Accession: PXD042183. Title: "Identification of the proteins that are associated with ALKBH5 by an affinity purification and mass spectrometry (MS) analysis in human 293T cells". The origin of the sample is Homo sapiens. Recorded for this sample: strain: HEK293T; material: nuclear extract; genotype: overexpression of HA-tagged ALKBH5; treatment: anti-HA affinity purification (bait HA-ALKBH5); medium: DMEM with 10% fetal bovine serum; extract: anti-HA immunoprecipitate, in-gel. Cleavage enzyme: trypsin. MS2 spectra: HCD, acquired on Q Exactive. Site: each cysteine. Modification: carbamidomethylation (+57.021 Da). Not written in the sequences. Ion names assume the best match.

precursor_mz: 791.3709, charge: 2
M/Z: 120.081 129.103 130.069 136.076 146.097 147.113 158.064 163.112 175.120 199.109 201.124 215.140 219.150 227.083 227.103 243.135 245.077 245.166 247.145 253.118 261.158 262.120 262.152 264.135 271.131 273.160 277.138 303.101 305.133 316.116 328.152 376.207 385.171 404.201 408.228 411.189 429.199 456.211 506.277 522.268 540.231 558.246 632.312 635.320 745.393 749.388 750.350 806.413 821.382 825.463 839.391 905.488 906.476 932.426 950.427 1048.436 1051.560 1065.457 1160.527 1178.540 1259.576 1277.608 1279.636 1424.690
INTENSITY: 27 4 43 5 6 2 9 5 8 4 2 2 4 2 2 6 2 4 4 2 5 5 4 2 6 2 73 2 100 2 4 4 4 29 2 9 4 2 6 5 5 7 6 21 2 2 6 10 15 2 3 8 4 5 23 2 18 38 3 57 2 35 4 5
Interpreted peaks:
175.120	y1 +R
262.152	y2 +S
506.277	y4 +ML
635.320	y5 +E
750.350	y6 +D
821.382	y7 +A
950.427	y8 +E
1065.457	y9 +D
1178.540	y10 +L
1277.608	y11 +V
1424.690	y12 +F
158.064	b1 +[Delta:H(2)C(2)]-M
305.133	b2 +F
404.201	b3 +V
632.312	b5 +LD
932.426	y8-H2O
1048.436	y9-NH3
1160.527	y10-H2O
130.069	a1
277.138	a2
376.207	a3
201.124	internal-LS
219.150	internal-FV-CO
245.077	internal-DE
247.145	internal-FV
316.116	internal-DEA
429.199	internal-LDEA
120.081	imm F
Plausible peptides: {"[Delta:H(2)C(2)]-MFVLDEADEMLSR": "85%", "none of these": "15%"}
PTMs: an acetaldehyde adduct on the N-terminus
Calculated mass: 1580.7215 Da
Mass error: +3.7 ppm
Measured neutral mass: 1580.727 Da